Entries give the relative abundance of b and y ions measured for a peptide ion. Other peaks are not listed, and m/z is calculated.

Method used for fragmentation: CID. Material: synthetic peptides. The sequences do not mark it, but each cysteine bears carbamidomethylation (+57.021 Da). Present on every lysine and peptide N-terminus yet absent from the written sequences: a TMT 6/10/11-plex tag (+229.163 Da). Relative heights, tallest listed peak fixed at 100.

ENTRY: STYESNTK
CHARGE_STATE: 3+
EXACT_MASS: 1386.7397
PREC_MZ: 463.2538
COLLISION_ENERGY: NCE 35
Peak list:
188.642, int 13 y1++
239.165, int 3 y2++
296.187, int 8 y3++
317.202, int 2 b1
339.703, int 9 y4++
376.276, int 99 y1
404.224, int 9 y5++
418.250, int 9 b2
477.323, int 66 y2
536.280, int 1 y7++
581.313, int 22 b3
591.366, int 100 y3
678.398, int 29 y4
710.356, int 23 b4
797.388, int 10 b5
807.441, int 1 y5

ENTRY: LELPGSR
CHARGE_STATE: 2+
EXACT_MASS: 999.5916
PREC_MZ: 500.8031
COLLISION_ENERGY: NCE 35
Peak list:
175.119, int 20 y1
262.151, int 3 y2
319.172, int 2 y3
343.254, int 22 b1
416.225, int 29 y4
472.297, int 100 b2
529.309, int 73 y5
585.381, int 98 b3
658.352, int 35 y6
682.434, int 3 b4
739.455, int 23 b5
826.487, int 31 b6

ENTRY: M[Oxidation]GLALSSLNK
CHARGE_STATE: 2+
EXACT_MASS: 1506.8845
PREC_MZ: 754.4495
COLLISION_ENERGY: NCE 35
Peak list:
376.276, int 46 y1
377.206, int 31 b1
434.227, int 8 b2
445.779, int 2 y6++
490.319, int 52 y2
547.311, int 43 b3
603.403, int 26 y3
618.348, int 54 b4
690.435, int 59 y4
731.432, int 58 b5
777.467, int 100 y5
818.464, int 21 b6
890.551, int 68 y6
905.496, int 11 b7
961.588, int 84 y7
1018.580, int 18 b8
1074.672, int 13 y8
1131.693, int 59 y9
1132.623, int 44 b9

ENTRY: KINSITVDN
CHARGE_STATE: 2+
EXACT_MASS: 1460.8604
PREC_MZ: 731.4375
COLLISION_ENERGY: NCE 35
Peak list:
248.088, int 2 y2
347.156, int 1 y3
448.204, int 2 y4
451.297, int 12 b4++
507.839, int 30 b5++
558.363, int 33 b6++
587.428, int 6 b1
607.897, int 27 b7++
648.320, int 2 y6
665.411, int 100 b8++
700.512, int 18 b2
814.555, int 2 b3
875.447, int 1 y8
901.587, int 3 b4
1014.671, int 10 b5
1115.719, int 4 b6
1214.787, int 2 b7

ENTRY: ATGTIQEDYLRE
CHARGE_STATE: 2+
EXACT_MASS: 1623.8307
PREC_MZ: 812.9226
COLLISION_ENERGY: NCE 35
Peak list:
301.207, int 6 b1
402.255, int 5 b2
417.246, int 2 y3
459.276, int 4 b3
560.324, int 13 b4
580.309, int 100 y4
673.408, int 16 b5
695.336, int 17 y5
739.396, int 25 b11++
801.467, int 7 b6
824.378, int 3 y6
930.509, int 16 b7
952.437, int 7 y7
1045.536, int 80 b8
1065.521, int 5 y8
1166.569, int 3 y9
1208.600, int 8 b9
1223.590, int 9 y10
1321.684, int 4 b10
1324.638, int 15 y11

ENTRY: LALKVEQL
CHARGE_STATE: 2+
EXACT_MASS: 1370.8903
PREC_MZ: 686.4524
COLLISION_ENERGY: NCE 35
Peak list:
343.254, int 19 b1
414.291, int 16 b2
442.820, int 25 b4++
492.355, int 19 b5++
527.375, int 12 b3
556.876, int 69 b6++
620.905, int 100 b7++
845.529, int 16 y5
884.633, int 5 b4
958.613, int 15 y6
983.702, int 4 b5
1029.651, int 27 y7
1112.744, int 5 b6

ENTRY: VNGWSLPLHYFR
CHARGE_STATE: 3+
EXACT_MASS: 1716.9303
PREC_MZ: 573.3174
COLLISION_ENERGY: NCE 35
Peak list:
175.119, int 2 y1
311.658, int 25 y4++
322.187, int 5 y2
329.239, int 9 b1
368.200, int 4 y5++
416.727, int 47 y6++
443.282, int 4 b2
473.269, int 18 y7++
485.251, int 23 y3
500.303, int 10 b3
516.785, int 4 y8++
609.825, int 1 y9++
617.351, int 9 b9++
622.310, int 38 y4
638.335, int 2 y10++
686.382, int 11 b4
695.357, int 1 y11++
698.882, int 6 b10++
735.394, int 15 y5
772.417, int 9 b11++
773.414, int 43 b5
832.446, int 100 y6
886.498, int 38 b6
945.531, int 4 y7
1032.562, int 4 y8
1096.635, int 4 b8